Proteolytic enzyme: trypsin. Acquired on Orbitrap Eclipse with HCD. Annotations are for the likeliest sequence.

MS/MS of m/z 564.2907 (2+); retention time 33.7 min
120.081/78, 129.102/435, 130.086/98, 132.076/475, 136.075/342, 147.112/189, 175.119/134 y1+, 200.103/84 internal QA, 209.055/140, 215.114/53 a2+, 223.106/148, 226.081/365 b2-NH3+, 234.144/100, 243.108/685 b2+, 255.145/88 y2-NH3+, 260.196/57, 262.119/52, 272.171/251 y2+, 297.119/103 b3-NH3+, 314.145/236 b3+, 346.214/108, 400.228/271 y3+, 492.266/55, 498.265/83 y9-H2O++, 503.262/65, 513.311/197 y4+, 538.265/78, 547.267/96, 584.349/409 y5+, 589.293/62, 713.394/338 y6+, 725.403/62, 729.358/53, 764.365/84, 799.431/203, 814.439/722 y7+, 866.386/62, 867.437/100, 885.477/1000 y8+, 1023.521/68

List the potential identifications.
NQATEAIQPR (confidence 99%)

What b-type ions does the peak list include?
b2 and b3.

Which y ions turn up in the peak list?
y1, y2, y3, y4, y5, y6, y7 and y8.